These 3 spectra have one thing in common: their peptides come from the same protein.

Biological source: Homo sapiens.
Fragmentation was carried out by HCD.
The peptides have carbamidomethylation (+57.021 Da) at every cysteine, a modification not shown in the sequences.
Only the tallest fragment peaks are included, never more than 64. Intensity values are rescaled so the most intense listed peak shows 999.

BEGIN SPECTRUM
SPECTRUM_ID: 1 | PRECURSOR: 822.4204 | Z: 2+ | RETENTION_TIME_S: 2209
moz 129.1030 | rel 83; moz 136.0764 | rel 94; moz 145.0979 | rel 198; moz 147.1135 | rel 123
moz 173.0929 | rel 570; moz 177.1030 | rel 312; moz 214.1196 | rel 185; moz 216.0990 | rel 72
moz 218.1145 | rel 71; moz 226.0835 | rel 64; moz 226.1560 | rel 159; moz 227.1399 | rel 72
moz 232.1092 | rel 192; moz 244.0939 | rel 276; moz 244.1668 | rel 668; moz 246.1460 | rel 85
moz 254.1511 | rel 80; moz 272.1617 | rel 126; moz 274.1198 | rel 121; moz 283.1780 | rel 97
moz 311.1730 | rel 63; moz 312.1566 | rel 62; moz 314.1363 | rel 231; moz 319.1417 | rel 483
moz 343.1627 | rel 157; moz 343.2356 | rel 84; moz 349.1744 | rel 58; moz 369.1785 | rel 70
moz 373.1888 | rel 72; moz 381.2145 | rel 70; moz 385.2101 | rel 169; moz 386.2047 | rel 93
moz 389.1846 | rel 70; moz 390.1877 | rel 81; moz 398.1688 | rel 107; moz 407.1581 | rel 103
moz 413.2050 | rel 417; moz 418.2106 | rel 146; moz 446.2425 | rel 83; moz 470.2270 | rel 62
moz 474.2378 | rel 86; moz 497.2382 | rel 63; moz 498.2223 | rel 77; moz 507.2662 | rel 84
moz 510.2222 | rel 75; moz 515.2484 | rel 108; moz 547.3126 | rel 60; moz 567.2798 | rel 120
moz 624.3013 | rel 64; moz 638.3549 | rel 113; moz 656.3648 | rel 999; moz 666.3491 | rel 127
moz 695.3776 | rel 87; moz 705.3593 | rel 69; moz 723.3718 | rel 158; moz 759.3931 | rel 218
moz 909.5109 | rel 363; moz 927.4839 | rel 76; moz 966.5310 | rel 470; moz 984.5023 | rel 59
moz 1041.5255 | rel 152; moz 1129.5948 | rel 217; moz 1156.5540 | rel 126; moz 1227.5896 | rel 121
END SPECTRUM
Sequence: TAVNEYGPGVPTDVPK
Assignment confidence: confident
Fragment matches: 656.3648 y6 | 244.1668 y2 | 173.0929 b2 | 966.5310 y10 | 413.2050 VPTD internal | 909.5109 y9 | 244.0939 NE internal | 314.1363 PTD internal | 1129.5948 y11 | 145.0979 a2 | 214.1196 VN internal | 226.1560 y2-H2O | 343.1627 VNE internal | 272.1617 b3 | 147.1135 y1 | 567.2798 PGVPTD internal | 638.3549 y6-H2O | 515.2484 b5 | 407.1581 NEY internal | 136.0764 Imm-Y | 386.2047 b4 | 343.2356 y3 | 129.1030 y1-H2O | 254.1511 b3-H2O | 498.2223 b5-NH3 | 227.1399 y2-NH3 | 216.0990 NE-CO internal | 369.1785 b4-NH3 | 226.0835 NE-H2O internal | 497.2382 b5-H2O | 311.1730 GPGV internal | 312.1566 DVP internal

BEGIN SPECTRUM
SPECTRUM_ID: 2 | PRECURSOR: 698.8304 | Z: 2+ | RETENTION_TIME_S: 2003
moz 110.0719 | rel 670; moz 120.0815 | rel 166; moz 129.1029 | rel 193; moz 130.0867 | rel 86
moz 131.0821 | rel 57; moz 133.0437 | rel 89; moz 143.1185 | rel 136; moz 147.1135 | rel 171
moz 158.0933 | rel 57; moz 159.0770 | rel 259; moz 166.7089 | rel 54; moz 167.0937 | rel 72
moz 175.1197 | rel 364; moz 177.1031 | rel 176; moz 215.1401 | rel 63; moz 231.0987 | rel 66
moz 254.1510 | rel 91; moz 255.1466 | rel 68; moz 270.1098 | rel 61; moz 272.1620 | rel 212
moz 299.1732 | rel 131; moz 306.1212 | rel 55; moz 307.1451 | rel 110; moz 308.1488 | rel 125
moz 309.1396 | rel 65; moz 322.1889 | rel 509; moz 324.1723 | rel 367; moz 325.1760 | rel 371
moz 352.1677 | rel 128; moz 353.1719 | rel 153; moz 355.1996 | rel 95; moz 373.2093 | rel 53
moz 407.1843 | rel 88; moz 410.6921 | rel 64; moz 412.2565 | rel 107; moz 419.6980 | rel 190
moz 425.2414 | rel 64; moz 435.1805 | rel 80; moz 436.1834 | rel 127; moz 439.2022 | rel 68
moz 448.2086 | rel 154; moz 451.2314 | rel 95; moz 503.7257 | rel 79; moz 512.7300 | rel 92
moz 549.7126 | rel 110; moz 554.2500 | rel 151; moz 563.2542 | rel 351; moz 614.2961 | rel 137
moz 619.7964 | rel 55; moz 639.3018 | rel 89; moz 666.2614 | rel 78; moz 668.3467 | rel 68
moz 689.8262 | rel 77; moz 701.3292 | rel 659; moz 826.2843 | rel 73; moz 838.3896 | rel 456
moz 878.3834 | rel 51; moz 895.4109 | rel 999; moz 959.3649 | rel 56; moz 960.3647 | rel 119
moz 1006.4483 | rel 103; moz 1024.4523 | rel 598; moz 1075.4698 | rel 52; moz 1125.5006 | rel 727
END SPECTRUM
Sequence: TGLTEGHSYEFR
Assignment confidence: confident
Fragment matches: 895.4109 y7 | 1125.5006 y9 | 110.0719 Imm-H | 701.3292 y5 | 1024.4523 y8 | 322.1889 y2 | 838.3896 y6 | 175.1197 y1 | 563.2542 y9 2+ | 159.0770 b2 | 272.1620 b3 | 419.6980 y6 2+ | 120.0815 Imm-F | 448.2086 y7 2+ | 554.2500 y9-H2O 2+ | 614.2961 y4 | 1006.4483 y8-H2O | 451.2314 y3 | 355.1996 b4-H2O | 512.7300 y8 2+ | 254.1510 b3-H2O | 639.3018 y11-H2O 2+ | 503.7257 y8-H2O 2+ | 689.8262 prec-H2O 2+ | 439.2022 y7-H2O 2+ | 231.0987 TE internal | 410.6921 y6-H2O 2+ | 215.1401 LT internal | 131.0821 a2 | 158.0933 y1-NH3 | 619.7964 y10 2+ | 373.2093 b4 | 1075.4698 b10 | 878.3834 y7-NH3

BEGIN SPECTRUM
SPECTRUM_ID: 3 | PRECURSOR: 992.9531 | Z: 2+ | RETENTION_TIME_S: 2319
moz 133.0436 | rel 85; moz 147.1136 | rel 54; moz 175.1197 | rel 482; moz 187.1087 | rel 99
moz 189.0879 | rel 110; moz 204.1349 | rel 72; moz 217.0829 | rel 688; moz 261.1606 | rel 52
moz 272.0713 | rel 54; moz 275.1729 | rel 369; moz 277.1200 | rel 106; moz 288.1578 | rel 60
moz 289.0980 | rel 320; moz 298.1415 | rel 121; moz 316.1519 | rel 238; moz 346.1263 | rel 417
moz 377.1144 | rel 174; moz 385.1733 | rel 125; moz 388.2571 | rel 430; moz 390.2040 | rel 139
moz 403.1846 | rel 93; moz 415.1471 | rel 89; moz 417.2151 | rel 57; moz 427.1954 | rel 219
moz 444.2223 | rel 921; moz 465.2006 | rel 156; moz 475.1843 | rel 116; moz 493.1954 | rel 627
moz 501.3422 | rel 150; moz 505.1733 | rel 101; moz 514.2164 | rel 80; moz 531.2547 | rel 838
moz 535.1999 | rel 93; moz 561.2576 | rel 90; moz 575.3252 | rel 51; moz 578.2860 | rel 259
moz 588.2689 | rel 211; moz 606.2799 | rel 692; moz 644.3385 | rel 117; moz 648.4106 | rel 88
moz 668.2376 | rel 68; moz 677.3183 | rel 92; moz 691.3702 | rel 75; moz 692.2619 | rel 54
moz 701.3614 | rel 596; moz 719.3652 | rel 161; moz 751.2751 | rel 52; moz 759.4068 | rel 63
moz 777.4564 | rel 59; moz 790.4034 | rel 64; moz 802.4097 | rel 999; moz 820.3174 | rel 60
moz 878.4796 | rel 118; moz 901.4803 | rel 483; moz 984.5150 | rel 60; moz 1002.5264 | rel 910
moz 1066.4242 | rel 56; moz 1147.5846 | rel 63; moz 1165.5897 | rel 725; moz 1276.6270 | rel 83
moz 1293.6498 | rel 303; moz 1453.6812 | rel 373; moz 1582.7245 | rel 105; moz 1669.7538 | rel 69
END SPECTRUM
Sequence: TDVSECQYTVTGLSPGDR
Assignment confidence: confident
Fragment matches: 802.4097 y8 | 444.2223 y4 | 1002.5264 y10 | 531.2547 y5 | 1165.5897 y11 | 217.0829 b2 | 701.3614 y7 | 901.4803 y9 | 175.1197 y1 | 1453.6812 y13 | 289.0980 CQ internal | 1293.6498 y12 | 316.1519 b3 | 427.1954 y4-NH3 | 377.1144 SEC internal | 385.1733 b4-H2O | 298.1415 b3-H2O | 644.3385 y6 | 189.0879 a2 | 1582.7245 y14 | 505.1733 SECQ internal | 187.1087 VS internal | 403.1846 b4 | 133.0436 Imm-C(cam) | 1276.6270 y12-NH3 | 514.2164 b5-H2O | 1669.7538 y15 | 1147.5846 y11-H2O | 820.3174 b7 | 984.5150 y10-H2O | 288.1578 a3 | 1066.4242 b9-H2O | 692.2619 b6

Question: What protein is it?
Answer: Titin (TTN, Q8WZ42).